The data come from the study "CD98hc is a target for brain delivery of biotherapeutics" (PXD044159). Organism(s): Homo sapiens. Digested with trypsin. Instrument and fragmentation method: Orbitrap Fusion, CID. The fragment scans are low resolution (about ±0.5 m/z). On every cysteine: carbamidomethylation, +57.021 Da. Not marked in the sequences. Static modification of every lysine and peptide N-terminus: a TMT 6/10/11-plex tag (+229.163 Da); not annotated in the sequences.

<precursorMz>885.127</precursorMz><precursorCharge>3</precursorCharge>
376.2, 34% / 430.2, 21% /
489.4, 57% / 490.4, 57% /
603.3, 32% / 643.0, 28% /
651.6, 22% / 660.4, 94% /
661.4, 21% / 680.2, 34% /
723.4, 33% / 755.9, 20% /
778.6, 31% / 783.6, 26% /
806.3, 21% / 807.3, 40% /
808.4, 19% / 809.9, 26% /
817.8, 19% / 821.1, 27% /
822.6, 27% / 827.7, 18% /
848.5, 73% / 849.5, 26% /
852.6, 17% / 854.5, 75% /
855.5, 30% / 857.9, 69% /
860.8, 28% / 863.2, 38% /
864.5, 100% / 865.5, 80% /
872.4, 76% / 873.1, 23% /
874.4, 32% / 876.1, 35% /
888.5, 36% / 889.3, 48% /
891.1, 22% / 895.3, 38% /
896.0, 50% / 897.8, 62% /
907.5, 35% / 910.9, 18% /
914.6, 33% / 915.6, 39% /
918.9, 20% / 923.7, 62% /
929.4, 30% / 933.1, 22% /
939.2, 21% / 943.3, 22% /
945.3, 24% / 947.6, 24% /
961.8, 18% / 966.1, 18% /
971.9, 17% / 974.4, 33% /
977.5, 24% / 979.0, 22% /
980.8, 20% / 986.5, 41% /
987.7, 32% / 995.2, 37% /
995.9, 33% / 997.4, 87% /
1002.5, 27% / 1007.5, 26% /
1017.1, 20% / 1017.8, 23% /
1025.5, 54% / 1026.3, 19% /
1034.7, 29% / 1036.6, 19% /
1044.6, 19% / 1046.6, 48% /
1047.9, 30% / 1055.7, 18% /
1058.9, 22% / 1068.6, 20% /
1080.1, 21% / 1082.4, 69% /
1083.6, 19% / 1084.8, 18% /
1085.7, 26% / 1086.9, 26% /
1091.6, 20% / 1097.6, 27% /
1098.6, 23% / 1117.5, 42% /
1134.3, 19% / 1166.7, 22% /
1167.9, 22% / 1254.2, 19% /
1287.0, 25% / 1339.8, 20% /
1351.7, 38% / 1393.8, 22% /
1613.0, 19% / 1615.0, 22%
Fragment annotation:
376.2  y1
490.4  y2
603.3  y3
660.4  y4
807.3  y5
864.5  y6
977.5  y7
489.4  y7^2+
1034.7  y8
1351.7  y11
854.5  y15^2+
888.5  b7
651.6  b12^2+
680.2  b13^2+
809.9  b15^2+
895.3  b17^2+
923.7  b18^2+
997.4  b19^2+
1082.4  b21^2+
914.6  b18-H2O^2+
808.4  y5 M+1
Assignment: GIGM[Oxidation]GNIGPAGMGMEGIGFGINK picked at isotope +1
Match confidence: 90%
Chemical formula: C109[13C]8H192N28[15N]2O33S3
Monoisotopic mass: 2651.3639 Da
Intensity explained: 31%
Cleavages seen: 12 of 22
Source protein: Heterogeneous nuclear ribonucleoprotein M (HNRNPM, P52272)
Protein's organism: Homo sapiens
Order not fixed by the main ion series: G1-I7, P9-M12, M14-E15